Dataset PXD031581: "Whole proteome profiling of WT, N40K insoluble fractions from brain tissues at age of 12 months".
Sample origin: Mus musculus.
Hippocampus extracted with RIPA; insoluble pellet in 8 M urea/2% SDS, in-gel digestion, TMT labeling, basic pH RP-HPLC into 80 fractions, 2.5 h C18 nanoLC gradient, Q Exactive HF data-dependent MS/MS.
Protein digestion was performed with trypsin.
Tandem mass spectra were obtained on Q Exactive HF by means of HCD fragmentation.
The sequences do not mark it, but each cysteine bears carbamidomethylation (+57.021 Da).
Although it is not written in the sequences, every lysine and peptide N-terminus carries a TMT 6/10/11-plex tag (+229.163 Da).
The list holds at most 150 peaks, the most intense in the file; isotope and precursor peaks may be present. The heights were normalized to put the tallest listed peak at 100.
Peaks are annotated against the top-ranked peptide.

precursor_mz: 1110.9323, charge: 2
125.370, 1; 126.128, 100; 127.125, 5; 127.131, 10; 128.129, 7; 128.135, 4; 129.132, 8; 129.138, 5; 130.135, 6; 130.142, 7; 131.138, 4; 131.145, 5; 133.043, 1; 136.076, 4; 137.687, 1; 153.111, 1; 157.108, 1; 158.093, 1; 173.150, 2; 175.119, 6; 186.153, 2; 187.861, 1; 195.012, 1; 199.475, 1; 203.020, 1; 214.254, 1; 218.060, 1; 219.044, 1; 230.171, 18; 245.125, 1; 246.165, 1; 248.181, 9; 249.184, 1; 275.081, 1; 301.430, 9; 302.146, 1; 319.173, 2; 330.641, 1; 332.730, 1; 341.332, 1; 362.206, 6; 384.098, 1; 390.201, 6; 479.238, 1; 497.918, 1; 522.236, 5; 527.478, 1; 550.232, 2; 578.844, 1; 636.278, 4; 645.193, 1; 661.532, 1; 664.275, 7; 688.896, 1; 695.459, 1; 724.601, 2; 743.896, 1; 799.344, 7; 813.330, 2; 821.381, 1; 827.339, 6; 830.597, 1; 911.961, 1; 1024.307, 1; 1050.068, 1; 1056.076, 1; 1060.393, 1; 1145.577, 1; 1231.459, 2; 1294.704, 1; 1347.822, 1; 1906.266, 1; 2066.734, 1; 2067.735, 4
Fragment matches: 175.12 is y1 +R, 319.17 is y3 +GS, 813.33 is y8, 1060.39 is y10 +SC, 1231.46 is y12 +GN, 390.20 is b1 +C, 550.23 is b2 +C, 664.28 is b3 +N, 827.34 is b4 +Y, 157.11 is y1-18, 158.09 is y1-17, 245.13 is y2-17, 302.15 is y3-17, 362.21 is a1, 522.24 is a2, 636.28 is a3, 799.34 is a4, 275.08 is CGG internal, 133.04 is imm. C(cam), 136.08 is imm. Y, 230.17 is cleaved tag, 126.13 is reporter, 127.13 is reporter, 127.13 is reporter, 128.13 is reporter, 128.14 is reporter, 129.13 is reporter, 129.14 is reporter, 130.14 is reporter, 130.14 is reporter, 131.14 is reporter, 131.15 is reporter
Putative IDs:
* CCNYYGNSCGGCGYGSR, 0.99
Modifications: only the fixed ones; Chemical formula: C85[13C]4H130N27[15N]O31S4; Calculated mass: 2219.8444 Da; Matched intensity: 80%; Bond coverage: 9 of 16; Protein: Keratin-associated protein 21-1 (Krtap21-1, Q925H4); Protein positions: 2-18; Species: Mus musculus; Measured neutral mass: 2219.850 Da